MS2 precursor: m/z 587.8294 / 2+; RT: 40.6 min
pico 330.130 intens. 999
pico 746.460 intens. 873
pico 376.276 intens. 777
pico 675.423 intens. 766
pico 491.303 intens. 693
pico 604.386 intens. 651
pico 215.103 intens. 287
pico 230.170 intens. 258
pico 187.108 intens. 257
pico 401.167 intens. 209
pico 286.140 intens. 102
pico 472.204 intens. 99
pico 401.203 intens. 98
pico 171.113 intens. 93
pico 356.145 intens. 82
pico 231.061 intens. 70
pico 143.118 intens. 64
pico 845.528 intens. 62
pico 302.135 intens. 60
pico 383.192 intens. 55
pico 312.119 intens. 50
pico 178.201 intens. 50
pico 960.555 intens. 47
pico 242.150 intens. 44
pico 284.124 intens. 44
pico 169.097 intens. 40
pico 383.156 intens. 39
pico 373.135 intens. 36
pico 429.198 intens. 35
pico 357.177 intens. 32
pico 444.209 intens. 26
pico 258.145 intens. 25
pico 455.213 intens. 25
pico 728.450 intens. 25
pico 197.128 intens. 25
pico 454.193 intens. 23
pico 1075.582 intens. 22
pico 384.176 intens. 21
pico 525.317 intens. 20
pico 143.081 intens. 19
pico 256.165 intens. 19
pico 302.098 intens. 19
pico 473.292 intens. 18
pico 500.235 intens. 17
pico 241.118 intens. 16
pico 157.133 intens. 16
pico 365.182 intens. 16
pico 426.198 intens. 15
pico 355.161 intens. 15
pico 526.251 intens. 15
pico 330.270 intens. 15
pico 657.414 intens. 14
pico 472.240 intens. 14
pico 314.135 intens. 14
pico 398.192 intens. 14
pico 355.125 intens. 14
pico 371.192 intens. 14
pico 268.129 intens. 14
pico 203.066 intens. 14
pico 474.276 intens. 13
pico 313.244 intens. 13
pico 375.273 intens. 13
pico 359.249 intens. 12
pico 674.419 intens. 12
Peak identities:
376.276 y1
491.303 y2
604.386 y3
675.423 y4
746.460 y5
845.528 y6
960.555 y7
1075.582 y8
215.103 b2
330.130 b3
429.198 b4
500.235 b5
359.249 y1-NH3
473.292 y2-H2O
474.276 y2-NH3
657.414 y4-H2O
728.450 y5-H2O
312.119 b3-H2O
187.108 a2
302.135 a3
401.203 a4
472.240 a5
143.081 int AA
143.118 int VA-CO
171.113 int VA
203.066 int DD-CO
231.061 int DD
242.150 int VAA
256.165 int AAL
286.140 int DVA
357.177 int DVAA
371.192 int AALD
401.167 int DDVA
230.170 cleaved tag
Assignment: VDDVAALDK(+229.16) (prob. 0.99)
Elemental formula: C48[13C]4H88N11[15N]O18 | Calculated monoisotopic mass: 1173.6444 Da | Mass error: -0.1 ppm | Intensity explained: 89% | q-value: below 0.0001 | From protein: Glycogen phosphorylase, liver form (Pygl, Q9ET01) | Residues: 716-724 | Species: Mus musculus

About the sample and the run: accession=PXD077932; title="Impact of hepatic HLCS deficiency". The sample derives from Mus musculus. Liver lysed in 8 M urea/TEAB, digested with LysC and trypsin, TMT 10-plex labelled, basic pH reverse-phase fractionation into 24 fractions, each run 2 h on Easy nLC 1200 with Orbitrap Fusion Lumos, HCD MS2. Sample details: run type: fraction series; material: liver; genotype: Hlcs floxed; time: 24 h fasted; tmt mix: eGFP-injected control and iCre-injected Hlcs liver knockout; fraction: 3. enzyme=trypsin. Fragmentation was carried out by HCD, with Orbitrap Fusion Lumos as the instrument.